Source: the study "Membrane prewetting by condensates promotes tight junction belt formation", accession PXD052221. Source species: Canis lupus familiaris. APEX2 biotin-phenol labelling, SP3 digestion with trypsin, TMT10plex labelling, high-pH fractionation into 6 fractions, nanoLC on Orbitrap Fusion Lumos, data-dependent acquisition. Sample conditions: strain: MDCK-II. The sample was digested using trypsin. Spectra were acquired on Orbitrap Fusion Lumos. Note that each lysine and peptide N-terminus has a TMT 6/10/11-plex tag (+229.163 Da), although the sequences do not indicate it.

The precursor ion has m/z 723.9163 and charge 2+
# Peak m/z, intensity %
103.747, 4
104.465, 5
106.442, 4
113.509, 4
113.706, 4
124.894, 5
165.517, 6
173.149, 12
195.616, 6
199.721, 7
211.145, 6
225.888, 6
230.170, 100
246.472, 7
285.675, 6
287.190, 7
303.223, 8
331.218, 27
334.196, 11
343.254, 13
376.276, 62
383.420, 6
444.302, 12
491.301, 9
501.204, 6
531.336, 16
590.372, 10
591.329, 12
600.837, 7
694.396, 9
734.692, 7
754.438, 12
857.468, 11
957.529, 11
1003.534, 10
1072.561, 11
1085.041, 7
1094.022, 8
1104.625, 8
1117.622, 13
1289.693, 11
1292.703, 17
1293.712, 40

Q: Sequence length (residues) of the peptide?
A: Residues: 8.

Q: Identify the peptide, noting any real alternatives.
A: TLSYYVDK
How sure: very strong

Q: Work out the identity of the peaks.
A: 230.170 = intact tag, 303.223 = a1, 331.218 = b1, 376.276 = y1, 444.302 = b2, 491.301 = y2, 531.336 = b3, 590.372 = y3, 694.396 = b4, 857.468 = b5, 1003.534 = y6

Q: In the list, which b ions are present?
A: b1, b2, b3, b4 and b5.

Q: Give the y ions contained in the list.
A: y1, y2, y3 and y6.

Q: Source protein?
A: Pleckstrin homology-like domain family B member 1 (PHLDB1, A0A8C0PQ47), residues 1453 to 1460; it is shared, with other genes numbering 9.